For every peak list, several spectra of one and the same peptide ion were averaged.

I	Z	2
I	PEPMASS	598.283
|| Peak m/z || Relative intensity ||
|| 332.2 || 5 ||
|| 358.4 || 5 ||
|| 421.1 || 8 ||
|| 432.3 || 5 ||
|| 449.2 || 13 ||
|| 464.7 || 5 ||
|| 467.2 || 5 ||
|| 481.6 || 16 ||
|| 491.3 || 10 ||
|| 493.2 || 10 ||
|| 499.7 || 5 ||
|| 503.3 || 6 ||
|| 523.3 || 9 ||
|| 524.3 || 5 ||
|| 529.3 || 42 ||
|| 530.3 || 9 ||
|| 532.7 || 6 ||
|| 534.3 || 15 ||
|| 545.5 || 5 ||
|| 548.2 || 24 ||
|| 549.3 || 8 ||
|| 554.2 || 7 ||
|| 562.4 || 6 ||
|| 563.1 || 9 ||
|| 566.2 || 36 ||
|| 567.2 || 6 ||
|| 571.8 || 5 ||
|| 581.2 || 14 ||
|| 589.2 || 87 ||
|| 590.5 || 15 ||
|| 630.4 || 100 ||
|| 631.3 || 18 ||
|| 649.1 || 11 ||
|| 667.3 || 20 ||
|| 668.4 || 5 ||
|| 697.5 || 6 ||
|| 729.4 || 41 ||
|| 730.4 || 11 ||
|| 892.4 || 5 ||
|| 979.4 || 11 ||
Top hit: TDSYVTPQER (99%)
Modifications: none | Explained intensity: 70% | Protein's organism: Schizosaccharomyces pombe | Residues the ladder does not order: T1-D2, S3-Y4, Q8-R10
Fragment ions: 432.3 y3 | 529.3 y4 | 630.4 y5 | 729.4 y6 | 979.4 y8 | 467.2 b4 | 566.2 b5 | 667.3 b6 | 449.2 b4-H2O | 548.2 b5-H2O | 589.2 parent-H2O^2 | 530.3 y4 iso1 | 549.3 b5-H2O iso1 | 567.2 b5 iso1 | 631.3 y5 iso1 | 668.4 b6 iso1 | 730.4 y6 iso1

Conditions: Species of origin: Schizosaccharomyces pombe. Ions fragmented via CID. Fragment tolerance: 0.5 m/z.